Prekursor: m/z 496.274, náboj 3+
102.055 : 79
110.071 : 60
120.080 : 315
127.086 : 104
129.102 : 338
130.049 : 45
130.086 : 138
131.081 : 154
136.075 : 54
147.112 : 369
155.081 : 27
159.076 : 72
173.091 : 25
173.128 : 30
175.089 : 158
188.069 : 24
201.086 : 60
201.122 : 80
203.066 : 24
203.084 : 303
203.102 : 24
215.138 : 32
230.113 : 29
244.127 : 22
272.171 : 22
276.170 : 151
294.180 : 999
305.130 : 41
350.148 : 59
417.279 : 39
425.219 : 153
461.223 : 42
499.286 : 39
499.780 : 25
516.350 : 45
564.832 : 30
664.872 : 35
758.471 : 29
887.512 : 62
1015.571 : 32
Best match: SAAELQEELVAAKK (confidence 0.99)
Modifications: none
Chemical formula: C64H111N17O23
Share of listed intensity explained: 35%
Backbone bonds with an ion: 9 of 13
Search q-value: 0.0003
Measured neutral mass: 1485.800 Da
Identified fragments:
147.112  y1
417.279  y4
516.350  y5
758.471  y7
887.512  y8
1015.571  y9
564.832  y10^2+
664.872  y12^2+
159.076  b2
230.113  b3
129.102  y1-18
130.086  y1-17
499.286  y9-18^2+
499.780  y9-17^2+
131.081  a2
102.055  imm E

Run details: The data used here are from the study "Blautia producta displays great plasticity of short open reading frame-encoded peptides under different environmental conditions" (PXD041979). Species sampled: Blautia producta ATCC 27340 = DSM 2950. Conditions of this sample: strain: DSM 2950; genome: CP039126; material: cells; time: exponential phase; medium: YCFA; extract: low-molecular-weight fraction, basic depletion (ACN/TEAB). Proteins were cut into peptides with trypsin. Fragmented using HCD.